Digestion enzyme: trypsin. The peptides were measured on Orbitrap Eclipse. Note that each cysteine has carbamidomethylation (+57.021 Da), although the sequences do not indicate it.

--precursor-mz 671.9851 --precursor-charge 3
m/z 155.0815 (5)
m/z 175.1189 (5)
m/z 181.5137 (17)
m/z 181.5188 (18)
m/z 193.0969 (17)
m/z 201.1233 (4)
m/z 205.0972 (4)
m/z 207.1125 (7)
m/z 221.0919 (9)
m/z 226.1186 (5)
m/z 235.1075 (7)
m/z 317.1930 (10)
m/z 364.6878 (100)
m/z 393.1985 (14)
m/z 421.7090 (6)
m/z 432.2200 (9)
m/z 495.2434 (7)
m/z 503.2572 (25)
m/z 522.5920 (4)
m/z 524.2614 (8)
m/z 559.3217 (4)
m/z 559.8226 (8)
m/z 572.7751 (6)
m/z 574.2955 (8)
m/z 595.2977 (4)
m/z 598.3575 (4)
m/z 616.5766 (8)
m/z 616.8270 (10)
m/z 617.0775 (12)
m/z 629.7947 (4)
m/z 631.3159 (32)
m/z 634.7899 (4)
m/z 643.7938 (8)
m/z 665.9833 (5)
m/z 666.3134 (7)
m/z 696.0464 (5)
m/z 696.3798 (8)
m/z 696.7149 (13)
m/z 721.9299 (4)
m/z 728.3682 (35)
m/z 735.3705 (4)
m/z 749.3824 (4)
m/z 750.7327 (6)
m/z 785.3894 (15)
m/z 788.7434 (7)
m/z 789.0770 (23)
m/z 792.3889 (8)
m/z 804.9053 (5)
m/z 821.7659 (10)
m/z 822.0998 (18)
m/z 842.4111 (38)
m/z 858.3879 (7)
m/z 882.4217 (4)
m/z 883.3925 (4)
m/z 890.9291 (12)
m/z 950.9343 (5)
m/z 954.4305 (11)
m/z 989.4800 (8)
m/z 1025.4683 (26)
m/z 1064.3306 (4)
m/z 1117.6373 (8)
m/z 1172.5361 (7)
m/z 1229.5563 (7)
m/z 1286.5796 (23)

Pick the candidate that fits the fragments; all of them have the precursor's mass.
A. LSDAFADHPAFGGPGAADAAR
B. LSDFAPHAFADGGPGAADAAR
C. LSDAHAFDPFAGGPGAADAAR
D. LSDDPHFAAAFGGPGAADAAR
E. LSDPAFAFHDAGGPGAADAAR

The answer is D, LSDDPHFAAAFGGPGAADAAR. b and y ions that find a matching peak: 22 for A, 18 for B, 19 for C, 24 for D and 18 for E.

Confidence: almost certain, 99%
Labelled peaks:
| m/z | ion |
|---|---|
| 155.0815 | int GP |
| 175.1189 | y1 |
| 201.1233 | b2 |
| 205.0972 | int FG |
| 226.1186 | int PGA |
| 317.1930 | y3 |
| 364.6878 | y8^2 |
| 393.1985 | y9^2 |
| 421.7090 | y10^2 |
| 432.2200 | y4 |
| 495.2434 | y11^2 |
| 503.2572 | y5 |
| 524.2614 | int PHFAA |
| 574.2955 | y6 |
| 595.2977 | int PHFAAA |
| 631.3159 | y7 |
| 634.7899 | b13-18^2 |
| 643.7938 | b13^2 |
| 665.9833 | prec-18^3 |
| 666.3134 | prec-17^3 |
| 728.3682 | y8 |
| 785.3894 | y9 |
| 792.3889 | y17^2 |
| 842.4111 | y10 |
| 883.3925 | b8 |
| 950.9343 | y20^2 |
| 954.4305 | b9 |
| 989.4800 | y11 |
| 1025.4683 | b10 |
| 1172.5361 | b11 |
| 1229.5563 | b12 |
| 1286.5796 | b13 |